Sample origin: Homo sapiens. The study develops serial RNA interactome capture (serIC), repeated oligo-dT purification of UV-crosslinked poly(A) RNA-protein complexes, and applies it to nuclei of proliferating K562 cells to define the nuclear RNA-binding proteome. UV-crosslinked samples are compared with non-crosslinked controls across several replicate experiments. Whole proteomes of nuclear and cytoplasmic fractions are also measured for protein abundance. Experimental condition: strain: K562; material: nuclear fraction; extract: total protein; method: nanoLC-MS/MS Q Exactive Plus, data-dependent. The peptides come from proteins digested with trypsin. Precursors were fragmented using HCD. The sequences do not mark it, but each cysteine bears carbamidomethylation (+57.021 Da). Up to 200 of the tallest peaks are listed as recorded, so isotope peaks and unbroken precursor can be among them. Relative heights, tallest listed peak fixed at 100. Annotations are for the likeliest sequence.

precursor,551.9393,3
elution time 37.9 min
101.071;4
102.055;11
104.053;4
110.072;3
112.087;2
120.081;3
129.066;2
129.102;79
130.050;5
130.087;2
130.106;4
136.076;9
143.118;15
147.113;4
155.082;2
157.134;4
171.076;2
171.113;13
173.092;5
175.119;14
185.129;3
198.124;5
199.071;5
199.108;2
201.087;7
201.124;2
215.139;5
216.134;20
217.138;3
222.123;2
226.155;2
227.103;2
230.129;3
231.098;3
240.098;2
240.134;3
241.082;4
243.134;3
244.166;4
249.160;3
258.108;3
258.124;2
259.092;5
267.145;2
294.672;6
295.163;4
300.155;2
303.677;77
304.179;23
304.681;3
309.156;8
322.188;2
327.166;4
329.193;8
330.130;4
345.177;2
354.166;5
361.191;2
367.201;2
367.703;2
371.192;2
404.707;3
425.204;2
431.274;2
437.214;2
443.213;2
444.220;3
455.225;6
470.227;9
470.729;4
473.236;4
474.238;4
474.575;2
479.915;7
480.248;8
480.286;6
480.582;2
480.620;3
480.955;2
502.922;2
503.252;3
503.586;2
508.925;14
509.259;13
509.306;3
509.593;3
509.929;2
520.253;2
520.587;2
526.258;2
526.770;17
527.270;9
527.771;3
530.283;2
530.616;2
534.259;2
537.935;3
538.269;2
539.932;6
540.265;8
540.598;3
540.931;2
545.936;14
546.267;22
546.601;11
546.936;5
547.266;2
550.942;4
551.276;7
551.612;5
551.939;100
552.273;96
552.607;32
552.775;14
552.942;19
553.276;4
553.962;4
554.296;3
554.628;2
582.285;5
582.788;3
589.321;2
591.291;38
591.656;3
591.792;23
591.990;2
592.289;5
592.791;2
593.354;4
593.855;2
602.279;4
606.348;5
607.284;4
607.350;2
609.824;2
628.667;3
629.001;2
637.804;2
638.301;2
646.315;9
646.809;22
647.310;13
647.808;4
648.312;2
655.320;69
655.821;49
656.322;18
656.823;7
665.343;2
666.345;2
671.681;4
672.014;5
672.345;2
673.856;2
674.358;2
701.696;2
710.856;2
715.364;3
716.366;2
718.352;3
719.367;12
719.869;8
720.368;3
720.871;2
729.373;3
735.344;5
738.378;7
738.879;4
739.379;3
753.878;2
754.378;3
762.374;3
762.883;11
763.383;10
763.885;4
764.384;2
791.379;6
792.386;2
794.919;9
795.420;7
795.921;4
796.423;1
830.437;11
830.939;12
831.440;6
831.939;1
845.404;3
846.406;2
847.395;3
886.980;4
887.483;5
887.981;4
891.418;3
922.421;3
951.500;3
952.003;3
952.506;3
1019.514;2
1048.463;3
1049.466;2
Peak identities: 101.071 (Imm-Q), 102.055 (a1), 104.053 (Imm-M), 112.087 (Imm-R-NH3), 120.081 (Imm-F), 130.050 (b1), 173.092 (b3^2+), 175.119 (y1), 198.124 (internal SK-H2O), 199.071 (b2-H2O), 215.139 (internal EI-CO), 216.134 (internal SK), 217.138 (internal SK isotope), 240.098 (internal QE-H2O), 243.134 (internal EI), 258.108 (internal QE), 295.163 (y4-NH3^2+), 303.677 (y4^2+), 304.179 (y2-H2O), 322.188 (y2), 327.166 (b3-H2O), 345.177 (b3), 361.191 (y5^2+), 371.192 (internal QEI), 404.707 (y6^2+), 437.214 (y10^3+), 455.225 (b4-H2O), 470.227 (y7^2+), 470.729 (y7^2+ isotope), 473.236 (b4), 479.915 (y11^3+), 480.248 (y11^3+ isotope), 480.582 (y11^3+ 2nd isotope), 508.925 (y12^3+), 509.259 (y12^3+ isotope), 509.593 (y12^3+ 2nd isotope), 509.929 (y12^3+ 3rd isotope), 526.770 (y8^2+), 527.270 (y8^2+ isotope), 527.771 (y8^2+ 2nd isotope), 545.936 (p-H2O^3+), 546.267 (p-NH3^3+), 546.601 (p-NH3^3+ isotope), 546.936 (p-NH3^3+ 2nd isotope), 547.266 (internal DQRF), 551.939 (p^3+), 552.273 (p^3+ isotope), 552.607 (p^3+ 2nd isotope), 552.942 (p^3+ 3rd isotope), 582.285 (y9-H2O^2+), 582.788 (y9-H2O^2+ isotope), 589.321 (y4-NH3), 591.291 (y9^2+), 591.792 (y9^2+ isotope), 592.289 (y9^2+ 2nd isotope), 592.791 (y9^2+ 3rd isotope), 602.279 (b5), 606.348 (y4), 607.350 (y4 isotope), 646.315 (y10-H2O^2+), 646.809 (y10-NH3^2+), 647.310 (y10-NH3^2+ isotope), 647.808 (y10-NH3^2+ 2nd isotope), 648.312 (y10-NH3^2+ 3rd isotope), 655.320 (y10^2+), 655.821 (y10^2+ isotope), 656.322 (y10^2+ 2nd isotope), 656.823 (y10^2+ 3rd isotope), 710.856 (y11-NH3^2+), 715.364 (b6), 716.366 (b6 isotope), 719.367 (y11^2+), 719.869 (y11^2+ isotope), 720.368 (y11^2+ 2nd isotope), 720.871 (y11^2+ 3rd isotope), 753.878 (y12-H2O^2+), 754.378 (y12-H2O^2+ isotope), 762.883 (y12^2+), 763.383 (y12^2+ isotope), 763.885 (y12^2+ 2nd isotope), 764.384 (y12^2+ 3rd isotope), 791.379 (y6-NH3), 792.386 (y6-NH3 isotope), 922.421 (y7-NH3), 1048.463 (b9), 1049.466 (b9 isotope)
Candidate: [+42.0106]-SSKQEIMSDQRFR (confident)
Calculated monoisotopic mass: 1652.7941 Da
Precursor error: +1.2 ppm
Matched intensity: 66%
Cleavages seen: 11 of 12
Probable second peptide in the scan: VAEELALEQAKKESEDQKR, charge 4, m/z 551.04; its peaks: 171.113 (b2), 300.155 (b3), 431.274 (y3), 762.374 (y6), 891.418 (y7), 1019.514 (y8)